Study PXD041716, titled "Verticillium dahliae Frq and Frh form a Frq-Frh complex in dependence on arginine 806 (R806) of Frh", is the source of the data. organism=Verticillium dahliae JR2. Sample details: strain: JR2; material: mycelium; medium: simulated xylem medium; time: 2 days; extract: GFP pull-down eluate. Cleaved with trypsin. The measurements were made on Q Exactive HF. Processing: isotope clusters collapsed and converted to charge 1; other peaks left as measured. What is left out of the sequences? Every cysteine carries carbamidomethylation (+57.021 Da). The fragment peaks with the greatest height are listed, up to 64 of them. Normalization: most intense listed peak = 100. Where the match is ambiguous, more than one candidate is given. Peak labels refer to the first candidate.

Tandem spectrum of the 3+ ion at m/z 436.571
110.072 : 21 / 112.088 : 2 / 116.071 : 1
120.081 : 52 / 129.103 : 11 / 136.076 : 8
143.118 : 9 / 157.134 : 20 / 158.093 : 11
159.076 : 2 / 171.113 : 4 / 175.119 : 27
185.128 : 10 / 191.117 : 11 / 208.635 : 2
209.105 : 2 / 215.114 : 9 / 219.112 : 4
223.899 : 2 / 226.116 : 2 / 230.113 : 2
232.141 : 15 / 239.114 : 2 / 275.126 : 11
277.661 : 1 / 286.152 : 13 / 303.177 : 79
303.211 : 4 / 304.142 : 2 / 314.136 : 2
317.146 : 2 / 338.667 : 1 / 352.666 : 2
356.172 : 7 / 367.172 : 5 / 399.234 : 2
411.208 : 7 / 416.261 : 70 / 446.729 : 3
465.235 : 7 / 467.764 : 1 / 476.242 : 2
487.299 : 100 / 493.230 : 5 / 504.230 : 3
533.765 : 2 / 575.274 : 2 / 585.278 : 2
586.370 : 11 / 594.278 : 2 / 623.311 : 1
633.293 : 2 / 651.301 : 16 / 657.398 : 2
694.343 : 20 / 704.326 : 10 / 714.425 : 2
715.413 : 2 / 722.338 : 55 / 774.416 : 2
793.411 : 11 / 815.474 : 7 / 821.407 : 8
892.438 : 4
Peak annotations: y1 175.119, y2 232.141, y3 303.177, y4 416.261, y4++ 208.635, y5 487.299, y6 586.370, y7 657.398, y8 714.425, y9 815.474, b2 219.112, b3 356.172, b4 493.230, b5 594.278, b6 651.301, b7 722.338, b8 821.407, b8++ 411.208, b9 892.438, b9++ 446.729, y1-NH3 158.093, y2-NH3 215.114, y3-NH3 286.152, y4-NH3 399.234, y10-H2O++ 467.764, b6-H2O 633.293, b6-H2O++ 317.146, b7-H2O 704.326, b7-H2O++ 352.666, a2 191.117, a4 465.235, a7 694.343, a8 793.411, int AV-CO 143.118, int AI-CO 157.134, int TG 159.076, int AV 171.113, int AI 185.128, int AH 209.105, int TGA 230.113, int HT 239.114, int HH 275.126, int HTGA 367.172, H immonium 110.072, R-NH3 immonium 112.088, F immonium 120.081
ID: FAHHTGAVAIAGR
Estimated confidence: 0.99
Formula: C58H90N20O15
Monoisotopic mass: 1306.6895 Da
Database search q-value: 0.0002
Source protein: Small ribosomal subunit protein uS2 (RPS0, A0A2J8CH84)
Position in protein: 92-104
Taxon: Verticillium dahliae